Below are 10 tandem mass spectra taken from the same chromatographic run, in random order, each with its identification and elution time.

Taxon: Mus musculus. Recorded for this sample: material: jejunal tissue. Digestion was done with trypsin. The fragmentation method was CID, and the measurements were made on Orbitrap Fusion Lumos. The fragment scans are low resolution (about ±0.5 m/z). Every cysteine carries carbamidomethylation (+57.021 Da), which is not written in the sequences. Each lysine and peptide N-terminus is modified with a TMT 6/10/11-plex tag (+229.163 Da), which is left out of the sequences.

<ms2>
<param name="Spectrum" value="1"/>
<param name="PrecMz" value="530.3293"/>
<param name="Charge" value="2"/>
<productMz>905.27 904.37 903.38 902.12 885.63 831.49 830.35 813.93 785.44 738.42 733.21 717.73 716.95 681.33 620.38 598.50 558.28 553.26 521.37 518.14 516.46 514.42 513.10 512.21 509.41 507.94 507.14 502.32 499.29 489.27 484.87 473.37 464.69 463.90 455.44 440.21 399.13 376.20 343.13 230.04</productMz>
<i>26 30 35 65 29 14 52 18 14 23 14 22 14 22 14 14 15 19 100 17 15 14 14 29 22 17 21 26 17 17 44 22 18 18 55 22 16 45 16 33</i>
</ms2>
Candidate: PILQGFR
Probability correct: 99%
Could also be: none
Identified fragments: 507.14 y4 | 620.38 y5 | 733.21 y6 | 440.21 b2 | 553.26 b3 | 681.33 b4 | 738.42 b5 | 521.37 parent-H2O^2+
tR = 75.6 min

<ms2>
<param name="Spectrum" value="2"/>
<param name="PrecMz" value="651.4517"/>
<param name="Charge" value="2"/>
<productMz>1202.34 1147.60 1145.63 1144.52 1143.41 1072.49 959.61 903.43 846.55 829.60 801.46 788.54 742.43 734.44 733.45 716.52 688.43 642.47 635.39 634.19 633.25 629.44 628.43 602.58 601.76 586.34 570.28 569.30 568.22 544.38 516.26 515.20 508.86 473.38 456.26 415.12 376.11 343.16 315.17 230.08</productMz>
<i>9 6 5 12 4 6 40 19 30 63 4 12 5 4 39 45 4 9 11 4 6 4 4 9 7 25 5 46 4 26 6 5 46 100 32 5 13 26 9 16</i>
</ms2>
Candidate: ILLFLPK
Probability correct: 99%
Could also be: none
Identified fragments: 376.11 y1 | 473.38 y2 | 586.34 y3 | 733.45 y4 | 846.55 y5 | 959.61 y6 | 343.16 b1 | 456.26 b2 | 569.30 b3 | 716.52 b4 | 829.60 b5 | 568.22 y3-H2O | 315.17 a1 | 688.43 a4 | 801.46 a5 | 642.47 parent-H2O^2+ | 570.28 b3 isotope | 734.44 y4 isotope
tR = 122.3 min

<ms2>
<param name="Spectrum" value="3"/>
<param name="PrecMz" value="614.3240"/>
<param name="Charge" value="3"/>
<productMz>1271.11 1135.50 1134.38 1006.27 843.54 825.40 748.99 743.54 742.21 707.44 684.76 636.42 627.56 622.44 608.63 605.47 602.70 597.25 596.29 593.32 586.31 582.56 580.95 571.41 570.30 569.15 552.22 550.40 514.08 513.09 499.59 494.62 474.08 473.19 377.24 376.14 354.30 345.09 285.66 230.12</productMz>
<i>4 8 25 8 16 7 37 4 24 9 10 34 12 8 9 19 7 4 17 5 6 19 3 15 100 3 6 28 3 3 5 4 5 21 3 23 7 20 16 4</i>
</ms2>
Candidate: DPGQDTYQHPPK
Probability correct: 99%
Could also be: none
Identified fragments: 376.14 y1 | 473.19 y2 | 570.30 y3 | 285.66 y3^2+ | 707.44 y4 | 354.30 y4^2+ | 550.40 y7^2+ | 748.99 y11^2+ | 345.09 b1 | 742.21 b5 | 1006.27 b7 | 1134.38 b8 | 636.42 b9^2+ | 684.76 b10^2+ | 552.22 y3-H2O | 494.62 b7-H2O^2+ | 377.24 y1 isotope | 474.08 y2 isotope | 571.41 y3 isotope | 1135.50 b8 isotope
tR = 34.0 min

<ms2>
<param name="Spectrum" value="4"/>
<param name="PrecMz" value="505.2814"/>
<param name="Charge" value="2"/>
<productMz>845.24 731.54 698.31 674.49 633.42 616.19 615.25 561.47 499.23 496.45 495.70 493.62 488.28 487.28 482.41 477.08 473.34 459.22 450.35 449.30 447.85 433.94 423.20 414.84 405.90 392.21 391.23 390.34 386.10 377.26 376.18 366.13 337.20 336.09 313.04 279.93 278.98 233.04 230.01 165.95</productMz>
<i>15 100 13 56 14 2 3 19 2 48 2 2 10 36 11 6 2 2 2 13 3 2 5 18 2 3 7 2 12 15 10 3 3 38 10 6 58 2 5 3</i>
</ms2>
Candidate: FPSLGPY
Probability correct: 95%
Could also be: none
Identified fragments: 336.09 y3 | 449.30 y4 | 633.42 y6 | 377.26 b1 | 561.47 b3 | 674.49 b4 | 731.54 b5 | 496.45 parent-H2O^2+ | 450.35 y4 isotope
tR = 113.5 min

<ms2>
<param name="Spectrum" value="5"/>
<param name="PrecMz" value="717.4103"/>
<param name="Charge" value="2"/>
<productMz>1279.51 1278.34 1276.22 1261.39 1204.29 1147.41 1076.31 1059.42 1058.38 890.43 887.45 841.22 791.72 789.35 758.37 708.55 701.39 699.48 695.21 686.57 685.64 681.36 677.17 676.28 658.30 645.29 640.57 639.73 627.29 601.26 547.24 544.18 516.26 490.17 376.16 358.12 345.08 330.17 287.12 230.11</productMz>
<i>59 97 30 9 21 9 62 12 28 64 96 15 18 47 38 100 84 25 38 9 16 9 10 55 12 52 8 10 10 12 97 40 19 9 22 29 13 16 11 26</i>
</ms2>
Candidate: GAWTIEGNK
Probability correct: 99%
Could also be: none
Identified fragments: 376.16 y1 | 490.17 y2 | 547.24 y3 | 676.28 y4 | 789.35 y5 | 890.43 y6 | 1076.31 y7 | 1147.41 y8 | 287.12 b1 | 358.12 b2 | 544.18 b3 | 645.29 b4 | 758.37 b5 | 887.45 b6 | 1058.38 b8 | 658.30 y4-H2O | 627.29 b4-H2O | 330.17 a2 | 516.26 a3 | 708.55 parent-H2O^2+ | 677.17 y4 isotope
tR = 67.1 min

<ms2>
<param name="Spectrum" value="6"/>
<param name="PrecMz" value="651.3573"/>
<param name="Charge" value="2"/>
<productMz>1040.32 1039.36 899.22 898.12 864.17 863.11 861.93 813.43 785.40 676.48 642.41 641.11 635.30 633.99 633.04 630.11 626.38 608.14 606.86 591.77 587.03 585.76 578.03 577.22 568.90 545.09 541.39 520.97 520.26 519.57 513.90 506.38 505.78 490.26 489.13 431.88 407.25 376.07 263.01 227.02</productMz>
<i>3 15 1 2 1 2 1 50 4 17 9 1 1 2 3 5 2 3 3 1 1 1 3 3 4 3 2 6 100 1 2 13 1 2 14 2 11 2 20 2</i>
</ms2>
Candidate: SIFVHPEPF
Probability correct: 98%
Could also be: none
Identified fragments: 263.01 y2 | 489.13 y4 | 626.38 y5 | 577.22 b3 | 676.48 b4 | 813.43 b5 | 407.25 b5^2+ | 1039.36 b7 | 520.26 b7^2+ | 568.90 b8^2+ | 608.14 y5-H2O | 785.40 a5 | 642.41 parent-H2O^2+ | 490.26 y4 isotope | 1040.32 b7 isotope
tR = 96.0 min

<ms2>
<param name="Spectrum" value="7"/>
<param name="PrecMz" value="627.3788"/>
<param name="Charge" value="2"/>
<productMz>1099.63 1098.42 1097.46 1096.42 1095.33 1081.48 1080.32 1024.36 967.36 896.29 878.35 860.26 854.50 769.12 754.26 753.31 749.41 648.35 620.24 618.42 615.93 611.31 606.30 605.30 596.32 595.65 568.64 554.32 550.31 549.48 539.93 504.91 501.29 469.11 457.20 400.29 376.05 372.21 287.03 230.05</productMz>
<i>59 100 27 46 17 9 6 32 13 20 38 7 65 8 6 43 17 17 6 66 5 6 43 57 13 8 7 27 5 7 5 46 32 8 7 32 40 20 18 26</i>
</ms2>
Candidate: GLTFTEK
Probability correct: 99%
Could also be: none
Identified fragments: 376.05 y1 | 753.31 y4 | 854.50 y5 | 967.36 y6 | 287.03 b1 | 400.29 b2 | 501.29 b3 | 648.35 b4 | 749.41 b5 | 878.35 b6 | 860.26 b6-H2O | 372.21 a2 | 620.24 a4 | 618.42 parent-H2O^2+ | 754.26 y4 isotope
tR = 68.4 min

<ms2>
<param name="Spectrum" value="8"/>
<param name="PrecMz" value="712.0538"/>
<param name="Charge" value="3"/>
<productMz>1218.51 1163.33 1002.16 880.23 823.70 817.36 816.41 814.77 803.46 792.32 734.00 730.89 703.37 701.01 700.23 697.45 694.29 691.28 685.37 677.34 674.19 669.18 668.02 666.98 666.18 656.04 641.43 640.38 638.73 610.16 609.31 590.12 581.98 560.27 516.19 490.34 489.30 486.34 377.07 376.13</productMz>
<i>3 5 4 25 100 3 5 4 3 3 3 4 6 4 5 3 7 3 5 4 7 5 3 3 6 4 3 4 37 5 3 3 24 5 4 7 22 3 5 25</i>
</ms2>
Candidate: NVLEMTADDLENALK
Probability correct: 99%
Could also be: none
Identified fragments: 376.13 y1 | 489.30 y2 | 560.27 y3 | 803.46 y5 | 516.19 y7^2+ | 609.31 y9^2+ | 685.37 b4 | 816.41 b5 | 1218.51 b9 | 730.89 b11^2+ | 823.70 b13^2+ | 880.23 b14^2+ | 377.07 y1 isotope | 490.34 y2 isotope | 817.36 b5 isotope
tR = 123.8 min

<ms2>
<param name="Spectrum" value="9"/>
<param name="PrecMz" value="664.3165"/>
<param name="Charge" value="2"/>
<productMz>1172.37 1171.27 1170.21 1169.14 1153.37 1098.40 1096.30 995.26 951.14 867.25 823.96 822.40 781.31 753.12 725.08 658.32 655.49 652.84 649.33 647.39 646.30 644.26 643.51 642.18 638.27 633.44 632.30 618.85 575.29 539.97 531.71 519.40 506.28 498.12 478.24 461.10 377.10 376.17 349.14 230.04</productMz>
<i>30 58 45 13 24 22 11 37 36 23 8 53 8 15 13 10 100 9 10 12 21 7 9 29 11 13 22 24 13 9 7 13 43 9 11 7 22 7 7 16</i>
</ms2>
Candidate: FECSNQTGR
Probability correct: 99%
Could also be: none
Identified fragments: 461.10 y4 | 575.29 y5 | 822.40 y7 | 951.14 y8 | 377.10 b1 | 506.28 b2 | 753.12 b4 | 867.25 b5 | 995.26 b6 | 1096.30 b7 | 1153.37 b8 | 644.26 y6-H2O | 349.14 a1 | 478.24 a2 | 638.27 a3 | 655.49 parent-H2O^2+
tR = 26.2 min

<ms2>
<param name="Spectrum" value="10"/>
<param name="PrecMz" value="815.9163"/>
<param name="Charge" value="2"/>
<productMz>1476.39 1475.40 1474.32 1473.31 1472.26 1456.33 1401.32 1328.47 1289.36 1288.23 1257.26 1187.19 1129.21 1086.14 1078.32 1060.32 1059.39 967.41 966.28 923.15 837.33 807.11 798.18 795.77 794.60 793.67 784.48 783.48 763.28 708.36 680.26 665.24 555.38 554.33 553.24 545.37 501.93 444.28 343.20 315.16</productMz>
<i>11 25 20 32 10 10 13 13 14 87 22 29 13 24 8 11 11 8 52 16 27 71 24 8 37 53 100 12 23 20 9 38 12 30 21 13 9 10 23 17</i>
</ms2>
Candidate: ITTYEEYQAQR
Probability correct: 99%
Could also be: none
Identified fragments: 501.93 y4 | 665.24 y5 | 923.15 y7 | 1086.14 y8 | 1187.19 y9 | 1288.23 y10 | 343.20 b1 | 444.28 b2 | 545.37 b3 | 708.36 b4 | 837.33 b5 | 966.28 b6 | 1129.21 b7 | 1257.26 b8 | 1328.47 b9 | 1456.33 b10 | 315.16 a1 | 680.26 a4 | 807.11 parent-H2O^2+ | 967.41 b6 isotope | 1289.36 y10 isotope
tR = 56.8 min